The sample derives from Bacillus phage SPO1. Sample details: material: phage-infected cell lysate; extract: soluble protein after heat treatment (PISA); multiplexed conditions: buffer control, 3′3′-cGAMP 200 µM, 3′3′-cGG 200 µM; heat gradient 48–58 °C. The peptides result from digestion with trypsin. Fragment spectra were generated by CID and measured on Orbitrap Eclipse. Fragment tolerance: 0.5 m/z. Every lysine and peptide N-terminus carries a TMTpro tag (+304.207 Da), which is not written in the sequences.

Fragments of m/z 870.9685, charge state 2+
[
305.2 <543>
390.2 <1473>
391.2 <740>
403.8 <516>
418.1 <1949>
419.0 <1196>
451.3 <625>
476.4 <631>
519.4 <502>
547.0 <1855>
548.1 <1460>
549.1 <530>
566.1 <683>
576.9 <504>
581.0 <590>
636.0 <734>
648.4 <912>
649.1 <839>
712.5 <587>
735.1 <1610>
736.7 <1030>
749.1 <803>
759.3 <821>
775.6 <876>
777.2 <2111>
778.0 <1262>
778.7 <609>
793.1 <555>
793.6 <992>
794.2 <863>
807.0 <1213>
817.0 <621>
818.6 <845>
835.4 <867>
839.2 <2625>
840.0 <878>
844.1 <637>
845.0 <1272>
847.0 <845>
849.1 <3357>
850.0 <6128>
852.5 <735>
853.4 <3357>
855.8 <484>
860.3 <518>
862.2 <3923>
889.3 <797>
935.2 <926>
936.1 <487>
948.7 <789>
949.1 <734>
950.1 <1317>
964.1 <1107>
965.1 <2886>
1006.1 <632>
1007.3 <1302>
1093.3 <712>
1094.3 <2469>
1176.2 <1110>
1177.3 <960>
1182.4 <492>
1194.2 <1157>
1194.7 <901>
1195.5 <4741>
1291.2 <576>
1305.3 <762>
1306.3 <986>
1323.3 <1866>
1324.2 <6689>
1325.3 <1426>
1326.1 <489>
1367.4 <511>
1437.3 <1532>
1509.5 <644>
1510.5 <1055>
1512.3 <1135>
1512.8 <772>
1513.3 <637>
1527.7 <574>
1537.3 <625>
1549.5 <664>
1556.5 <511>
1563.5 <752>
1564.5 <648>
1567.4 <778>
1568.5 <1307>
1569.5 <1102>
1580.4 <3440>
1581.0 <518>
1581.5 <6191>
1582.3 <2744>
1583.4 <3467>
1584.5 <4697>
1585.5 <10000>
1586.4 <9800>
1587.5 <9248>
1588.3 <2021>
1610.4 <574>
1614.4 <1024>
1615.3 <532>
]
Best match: IETETGASTATISR [90%]
Modifications: only the fixed ones
Theoretical neutral mass: 1739.9226 Da
Precursor error: -0.1 ppm
Matched intensity: 13%
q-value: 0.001
Neutral mass: 1739.922 Da
Fragment matches:
y7: 735.1
y8^2: 403.8
y10: 964.1
y13: 1323.3
b1: 418.1
b4: 777.2
b6: 935.2
y13-18: 1305.3
y13-17: 1306.3
b4-18: 759.3
b5-18: 860.3
a1: 390.2
a4: 749.1
y5 or b2: 547.0
y6 or b3: 648.4
y12 or b9: 1194.2
b4+i: 778.0
b6+i: 936.1